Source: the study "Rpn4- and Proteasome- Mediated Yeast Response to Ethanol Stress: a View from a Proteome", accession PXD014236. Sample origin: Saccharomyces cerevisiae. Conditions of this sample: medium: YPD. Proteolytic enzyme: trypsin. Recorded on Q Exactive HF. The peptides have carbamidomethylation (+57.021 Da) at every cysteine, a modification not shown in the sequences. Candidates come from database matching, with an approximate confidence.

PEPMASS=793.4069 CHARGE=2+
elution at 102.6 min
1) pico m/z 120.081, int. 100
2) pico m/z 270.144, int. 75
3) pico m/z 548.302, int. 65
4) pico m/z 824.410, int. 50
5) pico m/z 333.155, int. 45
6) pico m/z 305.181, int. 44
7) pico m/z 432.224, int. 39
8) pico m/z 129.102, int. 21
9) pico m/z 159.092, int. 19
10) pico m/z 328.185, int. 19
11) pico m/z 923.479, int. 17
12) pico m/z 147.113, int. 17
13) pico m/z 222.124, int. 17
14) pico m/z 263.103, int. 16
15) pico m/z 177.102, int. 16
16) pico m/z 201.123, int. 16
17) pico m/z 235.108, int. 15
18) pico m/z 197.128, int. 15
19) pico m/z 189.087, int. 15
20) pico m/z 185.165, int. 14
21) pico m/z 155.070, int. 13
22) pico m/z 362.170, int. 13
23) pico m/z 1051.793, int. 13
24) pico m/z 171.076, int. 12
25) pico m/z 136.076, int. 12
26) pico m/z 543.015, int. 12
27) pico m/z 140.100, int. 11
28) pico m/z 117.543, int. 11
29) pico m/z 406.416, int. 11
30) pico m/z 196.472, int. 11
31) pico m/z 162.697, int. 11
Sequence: TSVLDFVFESGVGTK, probability 0.90
PTMs: none; Precursor mass error: -2.7 ppm; Matched intensity: 63%; Bond coverage: 6 of 14; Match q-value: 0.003; Measured neutral mass: 1584.799 Da; Cleavage: one end was not made by the enzyme; Residues the ladder does not order: T1-S2, V3-F6, F8-E9, S10-V12, G13-T14
Fragment assignments: 120.081 immonium F, 129.102 y1-H2O, 147.113 y1, 171.076 b2-H2O, 189.087 b2, 235.108 internal DF-CO, 263.103 internal DF, 270.144 b3-H2O, 305.181 y3, 328.185 internal VLD, 362.170 internal DFV, 548.302 y6, 824.410 y8, 923.479 y9